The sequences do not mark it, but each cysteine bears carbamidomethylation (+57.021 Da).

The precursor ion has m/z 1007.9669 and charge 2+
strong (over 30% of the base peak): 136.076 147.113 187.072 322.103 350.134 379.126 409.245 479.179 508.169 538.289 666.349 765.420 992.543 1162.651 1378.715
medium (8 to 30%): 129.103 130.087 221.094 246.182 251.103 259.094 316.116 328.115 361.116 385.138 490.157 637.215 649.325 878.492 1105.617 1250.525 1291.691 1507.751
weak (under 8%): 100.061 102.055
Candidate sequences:
  [Carbamyl]-DYGEESEGLNIVQEYVK	medium, 80%
Neutral mass: 2013.919 Da
Peak assignments: 102.055 is imm. E, 129.103 is y1-H2O, 130.087 is y1-NH3, 136.076 is imm. Y, 147.113 is y1, 187.072 is internal GE, 221.094 is internal YG, 246.182 is y2, 259.094 is internal EE, 316.116 is internal GEE, 322.103 is b2, 350.134 is internal YGE, 361.116 is b3-H2O, 379.126 is b3, 409.245 is y3, 479.179 is internal YGEE, 490.157 is b4-H2O, 508.169 is b4, 538.289 is y4, 637.215 is b5, 649.325 is y5-NH3, 666.349 is y5, 765.420 is y6, 878.492 is y7, 992.543 is y8, 1105.617 is y9, 1162.651 is y10, 1250.525 is b11, 1291.691 is y11, 1378.715 is y12, 1507.751 is y13

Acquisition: Digestion of the proteins employed trypsin. Instrument of acquisition: Q Exactive.